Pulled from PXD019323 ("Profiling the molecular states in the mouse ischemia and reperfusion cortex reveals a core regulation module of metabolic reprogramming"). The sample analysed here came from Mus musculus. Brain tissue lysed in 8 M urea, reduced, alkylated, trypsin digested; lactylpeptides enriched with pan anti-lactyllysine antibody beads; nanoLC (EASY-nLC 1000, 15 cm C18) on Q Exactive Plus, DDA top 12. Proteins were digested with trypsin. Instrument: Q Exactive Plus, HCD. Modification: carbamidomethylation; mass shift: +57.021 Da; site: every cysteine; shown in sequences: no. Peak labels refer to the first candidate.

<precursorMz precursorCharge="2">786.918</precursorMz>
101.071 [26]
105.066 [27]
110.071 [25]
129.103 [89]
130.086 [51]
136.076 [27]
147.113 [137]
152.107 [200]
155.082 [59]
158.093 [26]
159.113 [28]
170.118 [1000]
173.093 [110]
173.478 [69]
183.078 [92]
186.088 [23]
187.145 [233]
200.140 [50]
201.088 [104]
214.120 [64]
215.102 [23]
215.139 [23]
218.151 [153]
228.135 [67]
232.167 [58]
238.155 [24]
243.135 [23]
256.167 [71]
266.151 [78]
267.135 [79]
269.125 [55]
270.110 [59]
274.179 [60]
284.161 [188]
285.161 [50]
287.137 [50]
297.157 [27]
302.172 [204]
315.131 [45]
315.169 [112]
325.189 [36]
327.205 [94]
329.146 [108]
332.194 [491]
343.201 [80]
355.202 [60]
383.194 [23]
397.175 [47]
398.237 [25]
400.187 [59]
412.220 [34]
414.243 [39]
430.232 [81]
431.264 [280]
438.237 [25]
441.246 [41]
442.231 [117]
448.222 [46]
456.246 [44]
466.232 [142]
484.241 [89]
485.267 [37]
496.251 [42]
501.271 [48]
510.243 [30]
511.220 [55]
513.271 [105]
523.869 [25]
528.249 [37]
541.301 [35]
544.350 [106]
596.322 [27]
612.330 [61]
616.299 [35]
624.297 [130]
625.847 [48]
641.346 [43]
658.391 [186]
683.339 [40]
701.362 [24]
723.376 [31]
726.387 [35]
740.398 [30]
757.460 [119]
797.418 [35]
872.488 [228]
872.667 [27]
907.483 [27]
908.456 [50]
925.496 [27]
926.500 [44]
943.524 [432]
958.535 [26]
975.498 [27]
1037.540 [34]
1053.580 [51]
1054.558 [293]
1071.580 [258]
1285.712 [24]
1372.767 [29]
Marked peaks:
147.11,y1 +K
218.15,y2 +A
332.19,y3 +N
431.26,y4 +V
544.35,y5 +L
658.39,y6 +N
757.46,y7 +V
872.49,y8 +D
943.52,y9 +A
1071.58,y10 +Q
1285.71,y11 +K[hydroxyisobutyryl]
201.09,b2 +EA
129.10,y1-H2O
130.09,y1-NH3
200.14,y2-H2O
315.17,y3-NH3
926.50,y9-NH3
1053.58,y10-H2O
1054.56,y10-NH3
183.08,b2-H2O
270.11,b3-H2O
484.24,b4-H2O
683.34,b6-H2O
173.09,a2
158.09,internal NA-CO
186.09,internal NA
214.12,internal VN
215.10,internal DV
228.14,internal NL
274.18,internal SK[hydroxyisobutyryl]-CO
284.16,internal SK[hydroxyisobutyryl]-H2O
302.17,internal SK[hydroxyisobutyryl]
315.13,internal QAD
327.21,internal VNL
329.15,internal DVN
343.20,internal K[hydroxyisobutyryl]Q
400.19,internal ADVN
412.22,internal SK[hydroxyisobutyryl]Q-H2O
430.23,internal SK[hydroxyisobutyryl]Q
441.25,internal NLVN
442.23,internal DVNL
501.27,internal ASK[hydroxyisobutyryl]Q
101.07,imm. Q
Sequences that fit:
#1 EASK[hydroxyisobutyryl]QADVNLVNAK: fairly high, 90%
Modifications: hydroxyisobutyrylation on K4; Matched intensity: 57%; Bonds covered: 12 of 13; Taxon: Mus musculus; Observed mass: 1571.821 Da; Stretches of unproven order: E1-A2